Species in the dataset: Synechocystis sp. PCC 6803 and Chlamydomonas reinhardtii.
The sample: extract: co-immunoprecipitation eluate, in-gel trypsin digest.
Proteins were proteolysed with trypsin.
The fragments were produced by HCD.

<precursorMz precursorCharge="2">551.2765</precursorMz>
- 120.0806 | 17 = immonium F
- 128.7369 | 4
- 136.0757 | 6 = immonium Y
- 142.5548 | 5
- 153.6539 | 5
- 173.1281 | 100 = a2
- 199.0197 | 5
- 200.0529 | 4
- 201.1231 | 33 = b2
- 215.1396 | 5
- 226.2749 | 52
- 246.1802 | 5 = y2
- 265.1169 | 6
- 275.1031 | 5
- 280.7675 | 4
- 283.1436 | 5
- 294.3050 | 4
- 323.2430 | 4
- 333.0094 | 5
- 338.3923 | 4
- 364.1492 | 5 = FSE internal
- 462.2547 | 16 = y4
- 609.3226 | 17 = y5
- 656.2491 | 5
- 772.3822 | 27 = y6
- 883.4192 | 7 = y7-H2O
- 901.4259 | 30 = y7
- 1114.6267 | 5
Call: SLEYFSEVK 0.99
Mods: none
Chemical formula: C51H76N10O17
Calculated monoisotopic mass: 1100.5390 Da
Precursor error: -0.5 ppm
Share of listed intensity explained: 67%
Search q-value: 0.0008
Protein match: thioredoxin-dependent peroxiredoxin (CHLRE_17g743897v5, A0A2K3CRX7)
Location: 261-269
Organism: Chlamydomonas reinhardtii
Stretches of unproven order: S1-L2, S6-E7, V8-K9